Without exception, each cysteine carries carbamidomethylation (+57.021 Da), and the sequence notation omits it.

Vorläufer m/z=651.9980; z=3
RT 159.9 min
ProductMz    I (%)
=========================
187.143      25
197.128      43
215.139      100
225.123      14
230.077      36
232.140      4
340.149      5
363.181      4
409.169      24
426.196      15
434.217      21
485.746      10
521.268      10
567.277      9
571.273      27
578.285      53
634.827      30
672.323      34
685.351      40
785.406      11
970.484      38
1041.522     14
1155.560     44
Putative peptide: EIDNLTINAGQLTHAMGR 85%; or EIDNLTLNAGQLTHAMGR 10%
Mods: none | Monoisotopic mass: 1952.9738 Da | Matched intensity: 82% | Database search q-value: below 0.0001 | Source protein: Outer-membrane porin E (oprE, Q88R99) | Protein positions: 161-178 | Taxon: Pseudomonas putida
Fragment annotation (best match): a2 = 215.139 | y11++ = 578.285 | y11 = 1155.560 | y13++ = 685.351 | y9 = 970.484 | int. DN = 230.077 | y6 = 672.323 | y12++ = 634.827 | y5 = 571.273 | y4 = 434.217 | b10 = 1041.522 | b2-H2O = 225.123 | y7 = 785.406 | y9++ = 485.746 | y10++ = 521.268 | b5-H2O = 567.277 | b3-H2O = 340.149 | y2 = 232.140 | y3 = 363.181

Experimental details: Sample organism: Pseudomonas putida KT2440. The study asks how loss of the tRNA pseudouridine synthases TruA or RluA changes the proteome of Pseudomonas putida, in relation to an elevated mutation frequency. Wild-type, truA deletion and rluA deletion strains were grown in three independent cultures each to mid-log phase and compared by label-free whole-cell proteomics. Experimental condition: strain: PaW85 (KT2440 isogenic); material: whole cells; genotype: truA deletion; medium: M9 glucose + casamino acids; time: mid-log phase. Digestion of the proteins employed trypsin. MS/MS acquired on LTQ Orbitrap XL.